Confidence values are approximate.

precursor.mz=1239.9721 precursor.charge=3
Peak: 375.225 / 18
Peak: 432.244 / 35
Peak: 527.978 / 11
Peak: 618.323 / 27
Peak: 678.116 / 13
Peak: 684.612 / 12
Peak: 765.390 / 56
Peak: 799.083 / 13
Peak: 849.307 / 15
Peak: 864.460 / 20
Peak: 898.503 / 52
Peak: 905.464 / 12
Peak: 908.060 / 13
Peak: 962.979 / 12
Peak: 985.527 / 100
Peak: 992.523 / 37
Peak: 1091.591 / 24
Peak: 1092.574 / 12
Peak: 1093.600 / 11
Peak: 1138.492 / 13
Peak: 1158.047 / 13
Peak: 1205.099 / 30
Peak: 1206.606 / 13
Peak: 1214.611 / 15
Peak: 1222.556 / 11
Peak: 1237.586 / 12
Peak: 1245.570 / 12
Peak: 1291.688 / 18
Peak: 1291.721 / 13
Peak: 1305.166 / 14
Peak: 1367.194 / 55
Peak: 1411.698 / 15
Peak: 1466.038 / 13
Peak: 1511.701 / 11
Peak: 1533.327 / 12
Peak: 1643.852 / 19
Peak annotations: 375.225 = y3; 432.244 = y4; 618.323 = y5; 765.390 = y6; 864.460 = y7; 992.523 = y8; 1091.591 = y9; 1291.688 = y11; 1367.194 = y26^2; 898.503 = b10; 985.527 = b11
Interpretation: NGSVTIVGAVSPPGGDFSDPVTSATLSIVQVFWGLDK - probable, 90%
Modified residues: none | Error: +0.2 ppm | Share of listed intensity explained: 56% | Precursor neutral mass: 3716.894 Da

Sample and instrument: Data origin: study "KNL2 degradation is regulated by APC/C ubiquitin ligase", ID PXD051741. Organism of origin: Arabidopsis thaliana. The sample: extract: IgG bead affinity purification, in-gel tryptic digest. The proteins had been digested by trypsin. Measured on maXis.